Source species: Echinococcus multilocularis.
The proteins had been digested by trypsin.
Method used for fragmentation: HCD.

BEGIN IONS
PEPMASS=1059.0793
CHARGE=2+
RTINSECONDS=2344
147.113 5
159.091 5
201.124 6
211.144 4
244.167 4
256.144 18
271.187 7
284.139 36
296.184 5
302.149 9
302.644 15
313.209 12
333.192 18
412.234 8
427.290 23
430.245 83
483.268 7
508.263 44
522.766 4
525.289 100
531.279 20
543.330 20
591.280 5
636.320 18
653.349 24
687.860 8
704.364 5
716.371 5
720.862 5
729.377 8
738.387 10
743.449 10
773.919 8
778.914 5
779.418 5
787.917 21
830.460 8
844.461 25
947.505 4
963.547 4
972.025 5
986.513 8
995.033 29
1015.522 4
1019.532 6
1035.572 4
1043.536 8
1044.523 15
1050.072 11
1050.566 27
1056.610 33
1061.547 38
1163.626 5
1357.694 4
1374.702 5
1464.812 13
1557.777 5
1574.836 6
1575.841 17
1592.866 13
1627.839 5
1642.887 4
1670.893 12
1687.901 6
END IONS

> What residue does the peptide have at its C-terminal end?
K, lysine.

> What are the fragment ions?
147.113: y1; 333.192: y2; 430.245: y3; 543.330: y4; 743.449: y6; 1056.610: y9; 1464.812: y13; 1592.866: y14; 313.209: b2; 525.289: b4; 653.349: b5; 1061.547: b9; 531.279: b9++; 1374.702: b12; 687.860: b12++; 738.387: b13++; 1574.836: b14; 787.917: b14++; 1687.901: b15; 844.461: b15++; 412.234: y3-H2O; 1575.841: y14-NH3; 972.025: y17-H2O++; 296.184: b2-NH3; 508.263: b4-NH3; 636.320: b5-NH3; 1043.536: b9-H2O; 1044.523: b9-NH3; 522.766: b9-NH3++; 1357.694: b12-NH3; 729.377: b13-H2O++; 778.914: b14-H2O++; 1670.893: b15-NH3; 1050.072: parent-H2O++; 1050.566: parent-NH3++; 201.124: internal TV; 211.144: internal LP; 256.144: internal PW-CO; 284.139: internal PW; 159.091: W immonium; 779.418: b14-H2O++ isotope

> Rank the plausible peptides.
#1 RRPDQPPVDALETVLPWK - very strong, 99%

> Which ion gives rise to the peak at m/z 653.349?
The peak at m/z 653.349 is b5: the first 5 residues (RRPDQ), charge 1+.

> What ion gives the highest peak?
Ion: b4. m/z: 525.289. Corresponds to the first 4 residues (RRPD), charge 1+.

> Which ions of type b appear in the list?
b2, b4, b5, b9, b12, b13, b14 and b15.